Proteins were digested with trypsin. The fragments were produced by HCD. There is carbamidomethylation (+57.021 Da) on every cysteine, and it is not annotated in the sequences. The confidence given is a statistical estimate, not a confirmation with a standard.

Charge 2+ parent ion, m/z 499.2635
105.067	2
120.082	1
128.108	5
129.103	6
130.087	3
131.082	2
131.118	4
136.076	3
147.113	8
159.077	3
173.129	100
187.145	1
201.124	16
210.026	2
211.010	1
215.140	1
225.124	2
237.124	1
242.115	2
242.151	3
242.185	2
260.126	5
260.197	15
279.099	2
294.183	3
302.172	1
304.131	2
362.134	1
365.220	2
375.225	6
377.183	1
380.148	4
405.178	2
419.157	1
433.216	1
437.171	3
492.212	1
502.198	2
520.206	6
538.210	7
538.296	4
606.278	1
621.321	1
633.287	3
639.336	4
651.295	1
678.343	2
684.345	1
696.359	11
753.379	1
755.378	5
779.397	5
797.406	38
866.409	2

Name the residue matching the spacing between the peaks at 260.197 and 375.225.
The observed gap, 115.028, agrees with the residue mass of aspartate (D), 115.027.

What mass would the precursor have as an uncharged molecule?
Using (m/z − 1.00728) × 2, the mass is 996.512 Da.

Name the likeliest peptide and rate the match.
SITGTYDLK
Conf.: 99%

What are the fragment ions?
y(1)-H2O (129.103) | y(1)-NH3 (130.087) | int TG-CO (131.082) | immonium Y (136.076) | y(1) (147.113) | int TG (159.077) | a(2) (173.129) | int IT-CO (187.145) | b(2) (201.124) | int IT (215.140) | int TGT-H2O (242.115) | y(2)-H2O (242.185) | int TGT (260.126) | y(2) (260.197) | int YD (279.099) | b(3) (302.172) | int TYD-H2O (362.134) | y(3) (375.225) | int TYD (380.148) | int GTYD (437.171) | y(5)-H2O (621.321) | y(5) (639.336) | y(6)-H2O (678.343) | y(6) (696.359) | y(7)-H2O (779.397) | y(7) (797.406)

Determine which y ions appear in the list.
y1, y2, y3, y5, y6 and y7.

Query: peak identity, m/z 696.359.
The peak at m/z 696.359 is the ion y(6), which here means the last 6 residues (GTYDLK), charge 1+.

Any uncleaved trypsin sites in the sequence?
There are none.